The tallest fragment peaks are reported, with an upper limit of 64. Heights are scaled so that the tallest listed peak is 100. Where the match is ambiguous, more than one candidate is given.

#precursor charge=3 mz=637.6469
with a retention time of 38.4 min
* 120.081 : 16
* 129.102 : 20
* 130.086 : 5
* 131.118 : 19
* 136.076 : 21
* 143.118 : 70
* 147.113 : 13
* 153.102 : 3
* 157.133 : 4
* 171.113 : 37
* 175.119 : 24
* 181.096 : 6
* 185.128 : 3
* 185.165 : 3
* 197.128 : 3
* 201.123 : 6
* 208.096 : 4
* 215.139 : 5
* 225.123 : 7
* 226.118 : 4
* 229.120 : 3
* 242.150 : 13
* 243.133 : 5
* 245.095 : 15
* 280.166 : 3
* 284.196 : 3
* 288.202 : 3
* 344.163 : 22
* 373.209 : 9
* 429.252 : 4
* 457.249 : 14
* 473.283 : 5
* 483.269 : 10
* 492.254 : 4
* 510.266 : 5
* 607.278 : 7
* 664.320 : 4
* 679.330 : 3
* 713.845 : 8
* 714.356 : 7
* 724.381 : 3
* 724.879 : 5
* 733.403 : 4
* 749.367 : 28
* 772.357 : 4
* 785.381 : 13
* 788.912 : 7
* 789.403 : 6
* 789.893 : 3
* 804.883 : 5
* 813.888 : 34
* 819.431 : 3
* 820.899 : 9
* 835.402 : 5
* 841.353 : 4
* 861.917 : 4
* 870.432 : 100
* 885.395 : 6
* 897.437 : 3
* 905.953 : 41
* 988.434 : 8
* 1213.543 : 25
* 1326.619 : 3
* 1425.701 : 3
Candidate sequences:
1. LQPM(ox)VLPQSEFDHPEK - 99%
Modifications: oxidation on M4
Monoisotopic mass: 1909.9244 Da
Explained intensity: 20%
Bond coverage: 9 of 15
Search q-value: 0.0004
Order taken from the database: L1-Q2, P3-M4, P7-Q8, S9-E10, F11-D12, P14-E15
Peak annotations:
Imm-F 120.081
y1-18 129.102
y1-17 130.086
y1 147.113
b2-17 225.123
b2 242.150
y3 373.209
y4-18 492.254
y4 510.266
y10(2+) 607.278
y6 772.357
y14(2+) 835.402
y8 988.434
y10 1213.543
y11 1326.619
y12 1425.701

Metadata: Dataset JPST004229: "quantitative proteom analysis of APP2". The origin of the sample is Arabidopsis thaliana. The proteins were cleaved with trypsin. The instrument was Orbitrap Exploris 480, and the fragmentation method was HCD.